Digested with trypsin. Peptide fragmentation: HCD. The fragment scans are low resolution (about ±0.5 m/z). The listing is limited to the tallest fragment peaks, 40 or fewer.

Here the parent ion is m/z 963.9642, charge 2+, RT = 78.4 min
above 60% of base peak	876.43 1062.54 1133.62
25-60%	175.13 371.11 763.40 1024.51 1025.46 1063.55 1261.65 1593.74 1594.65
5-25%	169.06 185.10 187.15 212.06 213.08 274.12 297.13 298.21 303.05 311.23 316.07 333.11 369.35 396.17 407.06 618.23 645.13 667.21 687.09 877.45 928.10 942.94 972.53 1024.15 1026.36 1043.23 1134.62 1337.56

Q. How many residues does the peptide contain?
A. 16 residues in total.

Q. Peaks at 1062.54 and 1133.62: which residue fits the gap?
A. Gap of 71.08 observed, consistent with residue mass 71.04 for alanine (A).

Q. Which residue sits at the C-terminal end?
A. That is arginine (R).

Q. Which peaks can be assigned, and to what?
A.
| m/z | ion |
|---|---|
| 175.13 | y(1) +R |
| 274.12 | y(2) +V |
| 763.40 | y(6) |
| 876.43 | y(7) +L |
| 1062.54 | y(8) +W |
| 1133.62 | y(9) +A |
| 1261.65 | y(10) +Q |
| 1593.74 | y(13) +GDC[Carbamidomethyl] |
| 187.15 | b(2) +VS |
| 618.23 | y(5)-NH3 |
| 169.06 | b(2)-H2O |
| 316.07 | b(3)-H2O |
| 877.45 | y(7) M+1 |
| 1063.55 | y(8) M+1 |
| 1134.62 | y(9) M+1 |
| 1594.65 | y(13) M+1 |

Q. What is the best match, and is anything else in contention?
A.
* VSM[Oxidation]GDC[Carbamidomethyl]QAWLQTFLVR (near certain)